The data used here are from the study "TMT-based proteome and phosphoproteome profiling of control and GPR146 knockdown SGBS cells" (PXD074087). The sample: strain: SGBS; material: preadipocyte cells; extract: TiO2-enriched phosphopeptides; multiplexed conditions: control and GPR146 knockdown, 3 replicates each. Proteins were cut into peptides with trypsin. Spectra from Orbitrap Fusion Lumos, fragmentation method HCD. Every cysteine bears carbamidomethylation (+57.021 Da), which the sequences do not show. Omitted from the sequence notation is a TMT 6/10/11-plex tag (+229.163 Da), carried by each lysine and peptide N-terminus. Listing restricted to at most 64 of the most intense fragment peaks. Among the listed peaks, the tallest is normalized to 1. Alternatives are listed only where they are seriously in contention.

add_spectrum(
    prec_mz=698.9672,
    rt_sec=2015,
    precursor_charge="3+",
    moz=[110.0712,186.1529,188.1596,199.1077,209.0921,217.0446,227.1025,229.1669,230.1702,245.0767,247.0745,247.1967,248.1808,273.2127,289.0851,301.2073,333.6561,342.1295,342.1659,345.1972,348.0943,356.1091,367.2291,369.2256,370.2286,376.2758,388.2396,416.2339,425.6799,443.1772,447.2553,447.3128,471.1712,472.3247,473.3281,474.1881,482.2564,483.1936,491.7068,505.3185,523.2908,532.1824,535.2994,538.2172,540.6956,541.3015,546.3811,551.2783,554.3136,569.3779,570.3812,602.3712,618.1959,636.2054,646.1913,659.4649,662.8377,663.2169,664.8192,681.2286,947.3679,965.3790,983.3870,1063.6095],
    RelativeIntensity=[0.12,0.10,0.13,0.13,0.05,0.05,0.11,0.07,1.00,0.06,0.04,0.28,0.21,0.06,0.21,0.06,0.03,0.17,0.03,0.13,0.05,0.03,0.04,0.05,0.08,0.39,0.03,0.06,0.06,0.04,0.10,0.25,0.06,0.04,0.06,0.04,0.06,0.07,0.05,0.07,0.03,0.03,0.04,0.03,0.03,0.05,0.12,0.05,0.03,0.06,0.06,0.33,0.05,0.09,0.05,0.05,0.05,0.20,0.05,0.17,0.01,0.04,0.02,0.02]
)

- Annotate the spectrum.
  230.17: cleaved tag
376.28: y1
447.31: y2
345.20: b1
110.07: imm. H
546.38: y3
482.26: b2
659.46: y4
551.28: b3-H3PO4
333.66: b4-H3PO4^2
532.18: b7-H3PO4^2

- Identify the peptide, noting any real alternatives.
  - DHS[Phospho]DS[Phospho]DDQM[Oxidation]LVAK: 99%

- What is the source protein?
  G patch domain-containing protein 2 (GPATCH2, Q9NW75), residues 113 to 125.